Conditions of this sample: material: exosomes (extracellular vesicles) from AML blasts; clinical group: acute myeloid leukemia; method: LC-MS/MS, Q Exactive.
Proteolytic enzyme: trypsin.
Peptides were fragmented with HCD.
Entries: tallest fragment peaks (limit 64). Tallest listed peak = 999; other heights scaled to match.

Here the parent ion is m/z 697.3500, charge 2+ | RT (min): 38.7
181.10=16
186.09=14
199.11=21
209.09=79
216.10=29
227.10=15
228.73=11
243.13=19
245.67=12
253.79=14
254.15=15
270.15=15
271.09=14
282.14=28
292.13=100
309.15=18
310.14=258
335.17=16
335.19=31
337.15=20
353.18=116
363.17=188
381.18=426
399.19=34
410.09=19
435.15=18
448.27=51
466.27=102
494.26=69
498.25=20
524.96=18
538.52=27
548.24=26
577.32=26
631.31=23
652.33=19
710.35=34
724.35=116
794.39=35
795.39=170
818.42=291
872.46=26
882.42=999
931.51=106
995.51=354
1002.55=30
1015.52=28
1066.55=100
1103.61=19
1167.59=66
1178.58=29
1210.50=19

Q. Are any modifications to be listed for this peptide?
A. Yes, the peptide bears oxidation on M8.

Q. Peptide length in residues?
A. 13 residues in total.

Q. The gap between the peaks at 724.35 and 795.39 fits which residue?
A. The peaks are 71.04 apart, matching alanine (A) with residue mass 71.04.

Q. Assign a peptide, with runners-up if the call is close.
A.
- EPTAISAM[+15.9949]ELSTK | 99%

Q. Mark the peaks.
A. 335.19 = y3 | 448.27 = y4 | 577.32 = y5 | 724.35 = y6 | 795.39 = y7 | 882.42 = y8 | 995.51 = y9 | 498.25 = y9++ | 1066.55 = y10 | 1167.59 = y11 | 227.10 = b2 | 399.19 = b4 | 818.42 = y8-CH4SO | 931.51 = y9-CH4SO | 1002.55 = y10-CH4SO | 209.09 = b2-H2O | 310.14 = b3-H2O | 381.18 = b4-H2O | 494.26 = b5-H2O | 652.33 = b7-H2O | 199.11 = a2 | 270.15 = internal-PTA | 435.15 = internal-SAM[+15.9949]E

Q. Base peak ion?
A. m/z 882.42: y8, the last 8 residues (SAMELSTK), charge 1+.

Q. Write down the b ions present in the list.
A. b2 and b4.

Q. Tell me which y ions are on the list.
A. y3, y4, y5, y6, y7, y8, y9, y10 and y11.

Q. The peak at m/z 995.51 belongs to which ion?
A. You are looking at y9 at m/z 995.51, which corresponds to the last 9 residues (ISAMELSTK), charge 1+.